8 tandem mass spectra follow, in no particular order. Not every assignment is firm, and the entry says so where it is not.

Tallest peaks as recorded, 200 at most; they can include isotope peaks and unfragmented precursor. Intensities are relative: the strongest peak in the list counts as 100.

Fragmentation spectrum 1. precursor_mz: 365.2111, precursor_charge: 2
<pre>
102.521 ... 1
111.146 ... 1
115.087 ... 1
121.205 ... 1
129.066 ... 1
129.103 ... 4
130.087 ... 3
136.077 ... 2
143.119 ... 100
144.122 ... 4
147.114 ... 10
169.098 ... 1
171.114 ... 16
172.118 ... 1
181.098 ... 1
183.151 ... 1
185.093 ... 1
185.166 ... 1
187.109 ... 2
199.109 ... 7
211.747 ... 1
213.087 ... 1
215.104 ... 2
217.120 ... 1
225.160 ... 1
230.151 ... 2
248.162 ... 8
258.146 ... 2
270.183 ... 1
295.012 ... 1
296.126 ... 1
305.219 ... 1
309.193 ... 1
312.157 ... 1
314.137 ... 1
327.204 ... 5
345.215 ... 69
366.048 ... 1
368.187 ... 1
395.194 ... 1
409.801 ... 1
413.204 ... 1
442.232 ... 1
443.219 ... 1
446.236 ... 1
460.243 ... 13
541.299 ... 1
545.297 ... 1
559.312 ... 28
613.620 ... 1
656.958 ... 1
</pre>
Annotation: 147.114 (y1), 248.162 (y2), 345.215 (y3), 460.243 (y4), 559.312 (y5), 171.114 (b2), 270.183 (b3), 129.103 (y1-H2O), 130.087 (y1-NH3), 230.151 (y2-H2O), 327.204 (y3-H2O), 442.232 (y4-H2O), 443.219 (y4-NH3), 541.299 (y5-H2O), 143.119 (a2), 181.098 (internal PT-H2O), 185.093 (internal DP-CO), 187.109 (internal VD-CO), 199.109 (internal PT), 213.087 (internal DP), 215.104 (internal VD), 296.126 (internal DPT-H2O), 312.157 (internal VDP), 314.137 (internal DPT), 413.204 (internal VDPT), 144.122 (a2+i), 172.118 (b2+i)
Best candidate: GIVDPTK (prob. 0.95)
Theoretical neutral mass: 728.4069 Da
Precursor error: +1.1 ppm
Protein: Chaperonin GroEL (groEL, P28598)
Species: Bacillus subtilis
Residues the ladder does not order: G1-I2

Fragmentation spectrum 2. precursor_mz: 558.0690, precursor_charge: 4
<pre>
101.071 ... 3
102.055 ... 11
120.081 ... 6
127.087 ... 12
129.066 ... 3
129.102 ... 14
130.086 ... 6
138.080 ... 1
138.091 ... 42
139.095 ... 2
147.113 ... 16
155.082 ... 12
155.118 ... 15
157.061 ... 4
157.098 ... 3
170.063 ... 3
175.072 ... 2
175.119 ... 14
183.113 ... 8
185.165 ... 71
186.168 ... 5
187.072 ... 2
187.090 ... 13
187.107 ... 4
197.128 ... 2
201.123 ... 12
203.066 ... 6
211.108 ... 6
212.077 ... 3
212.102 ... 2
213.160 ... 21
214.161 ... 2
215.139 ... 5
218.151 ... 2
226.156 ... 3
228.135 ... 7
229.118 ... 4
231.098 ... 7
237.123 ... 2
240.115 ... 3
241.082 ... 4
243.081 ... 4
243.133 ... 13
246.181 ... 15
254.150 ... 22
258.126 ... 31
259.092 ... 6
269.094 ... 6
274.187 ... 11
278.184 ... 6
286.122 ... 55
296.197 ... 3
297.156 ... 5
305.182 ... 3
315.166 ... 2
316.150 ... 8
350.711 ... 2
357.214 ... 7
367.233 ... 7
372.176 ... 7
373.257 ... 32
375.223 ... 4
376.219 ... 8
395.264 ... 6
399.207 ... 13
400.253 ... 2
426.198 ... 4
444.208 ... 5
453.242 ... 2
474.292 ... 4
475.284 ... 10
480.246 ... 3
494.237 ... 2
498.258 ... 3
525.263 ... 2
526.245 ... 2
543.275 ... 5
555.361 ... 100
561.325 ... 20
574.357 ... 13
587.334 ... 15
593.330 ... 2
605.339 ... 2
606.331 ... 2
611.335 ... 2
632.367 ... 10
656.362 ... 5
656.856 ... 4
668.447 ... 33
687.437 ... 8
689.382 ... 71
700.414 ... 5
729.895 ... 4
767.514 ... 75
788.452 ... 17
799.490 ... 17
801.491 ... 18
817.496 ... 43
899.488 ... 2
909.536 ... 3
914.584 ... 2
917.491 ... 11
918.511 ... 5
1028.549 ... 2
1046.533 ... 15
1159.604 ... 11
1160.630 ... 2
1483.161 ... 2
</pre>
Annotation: nothing assigned
Best candidate: not identified

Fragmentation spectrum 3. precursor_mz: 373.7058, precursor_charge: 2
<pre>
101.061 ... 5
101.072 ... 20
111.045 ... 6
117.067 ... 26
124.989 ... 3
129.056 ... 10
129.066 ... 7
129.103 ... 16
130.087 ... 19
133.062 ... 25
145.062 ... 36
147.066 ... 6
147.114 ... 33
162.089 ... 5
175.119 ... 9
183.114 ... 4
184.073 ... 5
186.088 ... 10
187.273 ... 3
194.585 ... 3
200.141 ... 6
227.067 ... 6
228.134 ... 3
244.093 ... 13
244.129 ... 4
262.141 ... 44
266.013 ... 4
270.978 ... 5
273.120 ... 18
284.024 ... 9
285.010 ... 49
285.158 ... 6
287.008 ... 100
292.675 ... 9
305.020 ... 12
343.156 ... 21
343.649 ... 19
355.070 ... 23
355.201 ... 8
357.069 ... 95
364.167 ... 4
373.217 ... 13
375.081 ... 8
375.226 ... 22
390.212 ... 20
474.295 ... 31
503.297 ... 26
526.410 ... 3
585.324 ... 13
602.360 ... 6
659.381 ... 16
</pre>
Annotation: 147.114 (y1), 262.141 (y2), 474.295 (y4), 602.360 (y5), 659.381 (y6), 145.062 (b2), 273.120 (b3), 129.103 (y1-H2O), 130.087 (y1-NH3), 244.129 (y2-H2O), 585.324 (y5-NH3), 292.675 (y5-H2O²⁺), 117.067 (a2), 285.158 (internal GQV), 101.072 (Imm-Q)
Best candidate: SGQVLDK (prob. 0.75)

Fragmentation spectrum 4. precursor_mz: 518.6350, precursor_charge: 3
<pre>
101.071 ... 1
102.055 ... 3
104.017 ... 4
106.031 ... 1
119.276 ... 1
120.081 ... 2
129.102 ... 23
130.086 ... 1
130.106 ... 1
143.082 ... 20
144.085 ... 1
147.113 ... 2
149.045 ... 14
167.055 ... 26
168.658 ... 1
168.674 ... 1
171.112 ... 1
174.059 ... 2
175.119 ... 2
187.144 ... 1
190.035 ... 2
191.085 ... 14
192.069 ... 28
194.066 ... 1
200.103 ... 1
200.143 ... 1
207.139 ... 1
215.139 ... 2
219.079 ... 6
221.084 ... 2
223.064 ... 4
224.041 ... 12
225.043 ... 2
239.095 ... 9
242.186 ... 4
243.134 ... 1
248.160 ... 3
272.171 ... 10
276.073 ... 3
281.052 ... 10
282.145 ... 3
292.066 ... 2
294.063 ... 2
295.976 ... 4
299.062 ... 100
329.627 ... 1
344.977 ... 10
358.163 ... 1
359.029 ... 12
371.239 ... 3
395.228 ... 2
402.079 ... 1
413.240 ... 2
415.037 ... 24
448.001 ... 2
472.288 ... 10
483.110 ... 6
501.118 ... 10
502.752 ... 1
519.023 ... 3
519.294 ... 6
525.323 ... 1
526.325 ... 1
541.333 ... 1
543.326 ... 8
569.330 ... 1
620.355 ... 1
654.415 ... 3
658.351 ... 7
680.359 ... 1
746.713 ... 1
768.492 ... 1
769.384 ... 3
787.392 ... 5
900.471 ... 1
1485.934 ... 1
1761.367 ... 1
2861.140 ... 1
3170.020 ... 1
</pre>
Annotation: 175.119 (y1), 272.171 (y2), 371.239 (y3), 472.288 (y4), 543.326 (y5), 658.351 (y6), 787.392 (y7), 900.471 (y8), 242.186 (b2), 541.333 (b5), 654.415 (b6), 769.384 (y7-H2O), 102.055 (Imm-E)
Best candidate: LKPTTILEDATVPR (prob. 0.90)
Theoretical neutral mass: 1552.8825 Da
Precursor error: +0.5 ppm
Protein: Glycolate oxidase subunit GlcD (glcD, P94535)
Species: Bacillus subtilis
Residues the ladder does not order: L1-K2, P3-T5

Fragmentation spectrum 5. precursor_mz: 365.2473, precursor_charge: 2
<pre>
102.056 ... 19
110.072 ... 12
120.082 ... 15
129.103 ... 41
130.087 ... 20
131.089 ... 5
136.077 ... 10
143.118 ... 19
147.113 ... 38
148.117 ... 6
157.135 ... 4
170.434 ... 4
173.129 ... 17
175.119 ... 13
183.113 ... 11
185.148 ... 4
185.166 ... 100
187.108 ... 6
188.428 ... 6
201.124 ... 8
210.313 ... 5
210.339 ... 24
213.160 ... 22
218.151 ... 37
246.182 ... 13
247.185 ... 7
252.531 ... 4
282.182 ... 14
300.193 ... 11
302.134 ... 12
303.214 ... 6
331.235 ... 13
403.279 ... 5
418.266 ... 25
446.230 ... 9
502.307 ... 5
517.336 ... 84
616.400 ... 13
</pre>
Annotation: 147.113 (y1), 218.151 (y2), 331.235 (y3), 418.266 (y4), 517.336 (y5), 616.400 (y6), 213.160 (b2), 129.103 (y1-H2O), 130.087 (y1-NH3), 201.124 (y2-NH3), 300.193 (y6-NH3²⁺), 185.166 (a2), 187.108 (internal VS), 131.089 (y1-NH3+i), 148.117 (y1+i)
Best candidate: LVVSIAK (prob. 0.98)
Theoretical neutral mass: 728.4796 Da
Precursor error: +0.6 ppm
Protein: RNA polymerase sigma factor SigA (sigA, P06224)
Species: Bacillus subtilis
Residues the ladder does not order: none

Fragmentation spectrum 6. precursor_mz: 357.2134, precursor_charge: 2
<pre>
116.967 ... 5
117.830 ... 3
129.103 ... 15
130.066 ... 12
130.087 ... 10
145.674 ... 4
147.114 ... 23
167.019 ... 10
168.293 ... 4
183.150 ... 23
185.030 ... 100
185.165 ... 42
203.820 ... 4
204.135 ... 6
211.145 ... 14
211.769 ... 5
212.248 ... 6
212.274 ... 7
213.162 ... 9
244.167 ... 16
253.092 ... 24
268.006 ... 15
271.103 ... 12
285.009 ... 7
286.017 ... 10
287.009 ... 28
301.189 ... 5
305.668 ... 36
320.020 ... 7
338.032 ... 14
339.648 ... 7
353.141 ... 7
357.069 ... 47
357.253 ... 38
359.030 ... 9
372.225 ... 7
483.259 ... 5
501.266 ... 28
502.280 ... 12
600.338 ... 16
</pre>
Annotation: 147.114 (y1), 244.167 (y2), 301.189 (y3), 372.225 (y4), 501.266 (y5), 600.338 (y6), 213.162 (b2), 129.103 (y1-H2O), 130.087 (y1-NH3), 483.259 (y5-H2O), 185.165 (a2)
Best candidate: LVEAGPK (prob. 0.98)
Theoretical neutral mass: 712.4119 Da
Precursor error: +0.4 ppm
Protein: NADH dehydrogenase-like protein YjlD (yjlD, P80861)
Species: Bacillus subtilis
Residues the ladder does not order: none

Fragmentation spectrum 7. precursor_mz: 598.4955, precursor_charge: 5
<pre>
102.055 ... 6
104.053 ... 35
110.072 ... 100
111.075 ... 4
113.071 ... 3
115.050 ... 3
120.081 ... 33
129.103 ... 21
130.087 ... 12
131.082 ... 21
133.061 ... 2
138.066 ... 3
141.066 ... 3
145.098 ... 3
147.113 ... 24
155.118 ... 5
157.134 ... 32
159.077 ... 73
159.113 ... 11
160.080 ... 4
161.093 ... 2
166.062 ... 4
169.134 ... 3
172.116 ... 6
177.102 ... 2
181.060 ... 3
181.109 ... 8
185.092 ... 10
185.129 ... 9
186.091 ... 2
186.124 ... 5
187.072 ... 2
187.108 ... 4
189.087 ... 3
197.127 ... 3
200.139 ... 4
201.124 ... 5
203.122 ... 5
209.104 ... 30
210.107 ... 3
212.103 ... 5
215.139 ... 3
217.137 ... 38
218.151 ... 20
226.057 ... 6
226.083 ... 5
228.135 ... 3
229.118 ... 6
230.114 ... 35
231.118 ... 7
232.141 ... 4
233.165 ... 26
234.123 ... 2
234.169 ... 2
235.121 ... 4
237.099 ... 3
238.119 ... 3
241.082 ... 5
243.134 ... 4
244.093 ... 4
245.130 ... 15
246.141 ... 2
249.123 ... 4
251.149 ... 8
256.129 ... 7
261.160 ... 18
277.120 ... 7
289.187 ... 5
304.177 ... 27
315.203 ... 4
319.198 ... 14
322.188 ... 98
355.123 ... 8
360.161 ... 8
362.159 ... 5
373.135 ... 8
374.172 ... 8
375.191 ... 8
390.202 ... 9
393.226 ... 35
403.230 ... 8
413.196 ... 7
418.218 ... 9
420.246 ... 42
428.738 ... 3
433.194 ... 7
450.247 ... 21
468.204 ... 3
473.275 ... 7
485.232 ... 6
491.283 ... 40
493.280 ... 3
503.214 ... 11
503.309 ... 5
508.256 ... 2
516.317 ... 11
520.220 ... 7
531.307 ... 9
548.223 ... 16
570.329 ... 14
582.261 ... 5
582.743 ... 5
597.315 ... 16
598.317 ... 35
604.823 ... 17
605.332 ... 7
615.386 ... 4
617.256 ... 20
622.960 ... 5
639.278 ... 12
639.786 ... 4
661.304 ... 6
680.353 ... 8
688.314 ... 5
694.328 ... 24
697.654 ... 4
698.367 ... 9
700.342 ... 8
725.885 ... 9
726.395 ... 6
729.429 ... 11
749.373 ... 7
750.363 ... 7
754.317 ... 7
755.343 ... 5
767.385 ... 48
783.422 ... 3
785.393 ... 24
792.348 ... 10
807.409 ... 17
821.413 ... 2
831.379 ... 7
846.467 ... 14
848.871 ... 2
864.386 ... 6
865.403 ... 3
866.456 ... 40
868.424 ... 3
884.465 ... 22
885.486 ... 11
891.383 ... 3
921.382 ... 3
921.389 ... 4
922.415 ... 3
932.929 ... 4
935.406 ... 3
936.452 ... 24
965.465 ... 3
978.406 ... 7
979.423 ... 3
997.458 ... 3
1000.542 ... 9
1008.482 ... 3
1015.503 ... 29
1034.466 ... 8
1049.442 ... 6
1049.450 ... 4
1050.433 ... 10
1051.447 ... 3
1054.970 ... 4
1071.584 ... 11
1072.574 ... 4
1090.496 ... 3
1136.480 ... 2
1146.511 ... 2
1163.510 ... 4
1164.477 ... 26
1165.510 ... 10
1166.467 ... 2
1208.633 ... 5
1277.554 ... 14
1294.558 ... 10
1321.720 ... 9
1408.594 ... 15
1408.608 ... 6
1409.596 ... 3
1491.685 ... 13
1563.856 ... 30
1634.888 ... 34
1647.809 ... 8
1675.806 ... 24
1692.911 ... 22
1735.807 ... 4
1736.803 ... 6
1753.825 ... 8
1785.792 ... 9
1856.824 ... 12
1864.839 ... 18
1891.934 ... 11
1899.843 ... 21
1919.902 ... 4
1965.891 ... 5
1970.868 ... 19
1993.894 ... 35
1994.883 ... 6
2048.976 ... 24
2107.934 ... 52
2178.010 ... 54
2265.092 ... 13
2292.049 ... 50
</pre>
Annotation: nothing assigned
Best candidate: none found

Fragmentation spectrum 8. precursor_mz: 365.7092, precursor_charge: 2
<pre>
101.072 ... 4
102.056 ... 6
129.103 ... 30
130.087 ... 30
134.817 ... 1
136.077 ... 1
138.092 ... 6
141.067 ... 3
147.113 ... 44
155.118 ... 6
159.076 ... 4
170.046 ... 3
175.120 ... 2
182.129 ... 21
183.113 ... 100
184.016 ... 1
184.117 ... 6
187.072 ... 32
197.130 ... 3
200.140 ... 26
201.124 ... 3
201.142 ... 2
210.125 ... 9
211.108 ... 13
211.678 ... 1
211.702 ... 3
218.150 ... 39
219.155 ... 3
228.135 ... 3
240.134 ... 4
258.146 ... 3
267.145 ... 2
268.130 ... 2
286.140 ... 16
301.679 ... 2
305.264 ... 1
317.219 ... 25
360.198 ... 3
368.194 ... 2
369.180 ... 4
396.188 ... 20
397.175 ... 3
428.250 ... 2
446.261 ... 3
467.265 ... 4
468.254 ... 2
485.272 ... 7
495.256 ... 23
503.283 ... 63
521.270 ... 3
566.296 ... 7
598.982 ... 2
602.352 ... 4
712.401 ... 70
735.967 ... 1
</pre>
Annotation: 147.113 (y1), 218.150 (y2), 317.219 (y3), 446.261 (y4), 503.283 (y5), 602.352 (y6), 301.679 (y6²⁺), 228.135 (b2), 129.103 (y1-H2O), 130.087 (y1-NH3), 201.124 (y2-NH3), 428.250 (y4-H2O), 485.272 (y5-H2O), 210.125 (b2-H2O), 211.108 (b2-NH3), 267.145 (b3-H2O), 268.130 (b3-NH3), 396.188 (b4-H2O), 397.175 (b4-NH3), 495.256 (b5-H2O), 566.296 (b6-H2O), 101.072 (a1), 200.140 (a2), 159.076 (internal GE-CO), 187.072 (internal GE), 286.140 (internal VGE), 102.056 (Imm-E), 201.142 (a2+i), 219.155 (y2+i)
Best candidate: QVGEVAK (prob. 0.99)
Theoretical neutral mass: 729.4021 Da
Precursor error: +2.4 ppm
Protein: Chaperone protein DnaK (dnaK, P17820)
Species: Bacillus subtilis
Residues the ladder does not order: none

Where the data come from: Derived from Bacillus subtilis subsp. subtilis str. 168. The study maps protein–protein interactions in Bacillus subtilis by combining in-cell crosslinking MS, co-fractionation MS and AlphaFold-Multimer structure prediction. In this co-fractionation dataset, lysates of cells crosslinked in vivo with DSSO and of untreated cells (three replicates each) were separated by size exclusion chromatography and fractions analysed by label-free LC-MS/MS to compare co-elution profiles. The protease used was trypsin. MS instrument: Q Exactive.